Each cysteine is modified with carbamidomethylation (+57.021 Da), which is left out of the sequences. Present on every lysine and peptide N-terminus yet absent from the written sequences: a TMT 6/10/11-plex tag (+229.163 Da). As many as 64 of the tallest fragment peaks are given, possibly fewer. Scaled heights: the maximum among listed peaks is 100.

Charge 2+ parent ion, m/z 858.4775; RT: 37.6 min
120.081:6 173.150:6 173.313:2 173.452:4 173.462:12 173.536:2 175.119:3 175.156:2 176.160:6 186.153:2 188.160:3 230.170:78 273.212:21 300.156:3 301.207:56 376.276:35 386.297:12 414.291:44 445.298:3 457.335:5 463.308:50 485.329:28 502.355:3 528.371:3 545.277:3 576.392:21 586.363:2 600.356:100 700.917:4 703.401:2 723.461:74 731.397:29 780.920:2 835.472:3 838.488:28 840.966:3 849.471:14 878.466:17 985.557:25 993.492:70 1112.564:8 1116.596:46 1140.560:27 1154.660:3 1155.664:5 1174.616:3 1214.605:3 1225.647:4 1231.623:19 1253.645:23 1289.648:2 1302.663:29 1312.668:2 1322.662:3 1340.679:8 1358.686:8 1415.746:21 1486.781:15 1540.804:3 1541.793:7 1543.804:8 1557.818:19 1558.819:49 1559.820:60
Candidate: ALADMFDFLSK
Confidence: very strong, 99%
Mods: only the fixed ones
Mass error: +2.0 ppm
Explained intensity: 78%
Bonds covered: 10 of 10
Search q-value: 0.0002
Taxon: Homo sapiens
Peaks accounted for:
imm F	120.081
whole tag	230.170
a1	273.212
int(LAD)	300.156
b1	301.207
y1	376.276
a2	386.297
b2	414.291
y2-H2O	445.298
a3	457.335
y2	463.308
b3	485.329
y3	576.392
b4	600.356
a5	703.401
y4	723.461
b5	731.397
y5	838.488
p-H2O²⁺	849.471
b6	878.466
y6	985.557
b7	993.492
a8	1112.564
y7	1116.596
b8	1140.560
y8-NH3	1214.605
a9	1225.647
y8	1231.623
b9	1253.645
y9	1302.663
b10-H2O	1322.662
b10	1340.679
y10	1415.746

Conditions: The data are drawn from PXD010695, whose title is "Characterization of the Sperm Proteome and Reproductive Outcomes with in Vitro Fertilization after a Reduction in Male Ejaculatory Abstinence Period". The sample was taken from Homo sapiens. The sample: material: sperm from semen; clinical group: normal. Proteins were cut into peptides with trypsin. The peptide ions were fragmented by HCD; the mass spectrometer was Orbitrap Fusion.